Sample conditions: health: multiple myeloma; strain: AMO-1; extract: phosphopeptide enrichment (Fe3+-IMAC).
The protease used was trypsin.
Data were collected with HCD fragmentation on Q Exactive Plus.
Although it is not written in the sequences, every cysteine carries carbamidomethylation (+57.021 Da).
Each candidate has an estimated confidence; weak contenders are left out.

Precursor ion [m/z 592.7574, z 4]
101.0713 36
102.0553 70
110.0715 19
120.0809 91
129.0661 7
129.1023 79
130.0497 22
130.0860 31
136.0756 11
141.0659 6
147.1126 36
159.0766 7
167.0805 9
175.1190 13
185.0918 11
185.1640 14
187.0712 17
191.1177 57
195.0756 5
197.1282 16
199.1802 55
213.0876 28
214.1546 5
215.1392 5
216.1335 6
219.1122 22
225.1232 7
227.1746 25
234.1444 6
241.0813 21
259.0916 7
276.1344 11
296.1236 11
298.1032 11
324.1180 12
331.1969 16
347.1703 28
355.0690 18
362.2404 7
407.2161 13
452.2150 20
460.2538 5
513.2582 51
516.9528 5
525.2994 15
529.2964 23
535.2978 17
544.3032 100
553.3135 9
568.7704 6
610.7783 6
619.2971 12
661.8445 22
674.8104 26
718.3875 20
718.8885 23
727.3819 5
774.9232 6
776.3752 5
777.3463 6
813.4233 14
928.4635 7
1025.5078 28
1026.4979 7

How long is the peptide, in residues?
19 residues.

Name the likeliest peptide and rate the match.
AFQLEEGEET(ph)EPDCKYSKK (0.99)

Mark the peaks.
ion	m/z
immonium Q	101.07
immonium E	102.06
immonium F	120.08
y1-18	129.10
y1-17	130.09
immonium Y	136.08
y1	147.11
a2	191.12
b2	219.11
b3	347.17
y3	362.24
y6(2+)	407.22
b4	460.25
y8(2+)	513.26
y4	525.30
y9-18(2+)	568.77
y10-98(2+)	619.30
y6	813.42
y7	928.46
y8	1025.51